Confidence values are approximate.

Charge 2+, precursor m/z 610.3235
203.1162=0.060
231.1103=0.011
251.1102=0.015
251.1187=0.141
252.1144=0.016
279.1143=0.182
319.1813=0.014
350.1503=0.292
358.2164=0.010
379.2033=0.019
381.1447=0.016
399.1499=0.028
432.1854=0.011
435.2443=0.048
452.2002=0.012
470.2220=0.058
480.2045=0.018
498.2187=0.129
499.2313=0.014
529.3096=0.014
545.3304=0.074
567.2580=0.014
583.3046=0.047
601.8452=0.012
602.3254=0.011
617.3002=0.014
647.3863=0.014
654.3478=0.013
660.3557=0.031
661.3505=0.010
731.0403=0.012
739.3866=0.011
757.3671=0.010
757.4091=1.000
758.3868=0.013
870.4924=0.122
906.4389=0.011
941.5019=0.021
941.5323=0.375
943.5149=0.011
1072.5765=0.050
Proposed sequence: FMAIPDADVLK
Chance of being right: 0.99
Modifications: none
Explained intensity: 82%
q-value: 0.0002
Organism: Candidatus Lokiarchaeum
Matched peaks:
203.1162=0.060 "none"
231.1103=0.011 "none"
251.1102=0.015 "none"
251.1187=0.141 "a2"
252.1144=0.016 "none"
279.1143=0.182 "b2"
319.1813=0.014 "none"
350.1503=0.292 "b3"
358.2164=0.010 "none"
379.2033=0.019 "y7++"
381.1447=0.016 "none"
399.1499=0.028 "int. PDAD"
432.1854=0.011 "none"
435.2443=0.048 "none"
452.2002=0.012 "none"
470.2220=0.058 "none"
480.2045=0.018 "none"
498.2187=0.129 "int. PDADV"
499.2313=0.014 "none"
529.3096=0.014 "none"
545.3304=0.074 "y5"
567.2580=0.014 "none"
583.3046=0.047 "none"
601.8452=0.012 "none"
602.3254=0.011 "none"
617.3002=0.014 "none"
647.3863=0.014 "none"
654.3478=0.013 "none"
660.3557=0.031 "y6"
661.3505=0.010 "none"
731.0403=0.012 "none"
739.3866=0.011 "y7-H2O"
757.3671=0.010 "none"
757.4091=1.000 "y7"
758.3868=0.013 "none"
870.4924=0.122 "y8"
906.4389=0.011 "none"
941.5019=0.021 "none"
941.5323=0.375 "y9"
943.5149=0.011 "none"
1072.5765=0.050 "y10"

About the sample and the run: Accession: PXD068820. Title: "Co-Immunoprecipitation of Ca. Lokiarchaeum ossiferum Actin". organism=Candidatus Lokiarchaeum ossiferum. The sample: material: formaldehyde-crosslinked cell lysate; treatment: IgG beads (control); extract: immunoprecipitation, on-bead digest. Proteolysis was carried out with trypsin. Analysis was carried out on timsTOF HT.